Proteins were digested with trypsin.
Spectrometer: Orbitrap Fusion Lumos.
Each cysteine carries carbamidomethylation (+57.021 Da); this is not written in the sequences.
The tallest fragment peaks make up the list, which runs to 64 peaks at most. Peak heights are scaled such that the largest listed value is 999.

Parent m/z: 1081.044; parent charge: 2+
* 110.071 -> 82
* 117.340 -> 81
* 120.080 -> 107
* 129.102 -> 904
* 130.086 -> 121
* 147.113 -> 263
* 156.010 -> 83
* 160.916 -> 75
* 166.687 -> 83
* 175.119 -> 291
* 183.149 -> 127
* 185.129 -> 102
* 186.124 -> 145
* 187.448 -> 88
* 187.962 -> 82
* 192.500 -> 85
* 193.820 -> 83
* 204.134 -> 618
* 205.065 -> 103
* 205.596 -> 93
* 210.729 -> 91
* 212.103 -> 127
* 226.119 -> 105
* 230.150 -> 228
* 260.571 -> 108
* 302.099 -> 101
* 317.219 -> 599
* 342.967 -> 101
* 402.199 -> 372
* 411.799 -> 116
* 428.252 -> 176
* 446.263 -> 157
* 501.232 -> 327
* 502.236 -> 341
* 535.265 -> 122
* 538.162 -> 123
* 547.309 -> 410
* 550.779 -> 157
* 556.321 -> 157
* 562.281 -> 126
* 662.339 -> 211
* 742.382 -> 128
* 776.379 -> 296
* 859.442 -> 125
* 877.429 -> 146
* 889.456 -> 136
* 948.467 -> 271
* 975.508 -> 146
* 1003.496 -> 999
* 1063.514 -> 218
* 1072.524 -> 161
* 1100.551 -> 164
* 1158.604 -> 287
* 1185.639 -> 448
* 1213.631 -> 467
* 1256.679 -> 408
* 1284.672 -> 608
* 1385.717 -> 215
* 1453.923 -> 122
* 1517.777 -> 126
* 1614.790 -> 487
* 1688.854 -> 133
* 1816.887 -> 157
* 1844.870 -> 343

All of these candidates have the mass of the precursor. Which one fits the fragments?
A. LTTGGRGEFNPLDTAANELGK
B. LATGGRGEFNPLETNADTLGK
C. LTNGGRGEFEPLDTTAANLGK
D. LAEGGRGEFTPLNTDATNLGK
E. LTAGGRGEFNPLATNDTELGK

Pick E, LTAGGRGEFNPLATNDTELGK.

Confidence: confident
Peak labels: F immonium = 120.080, y1-H2O = 129.102, y1-NH3 = 130.086, y1 = 147.113, internal LA = 185.129, y2-H2O = 186.124, y2 = 204.134, internal NP = 212.103, y3 = 317.219, y4-H2O = 428.252, y4 = 446.263, y5 = 547.309, b11^2 = 550.779, b6 = 556.321, y6 = 662.339, b8 = 742.382, y7 = 776.379, y8 = 877.429, b9 = 889.456, y9 = 948.467, a10 = 975.508, b10 = 1003.496, b11 = 1100.551, y11 = 1158.604, a12 = 1185.639, b12 = 1213.631, a13 = 1256.679, b13 = 1284.672, b14 = 1385.717, b16 = 1614.790, a18 = 1816.887, b18 = 1844.870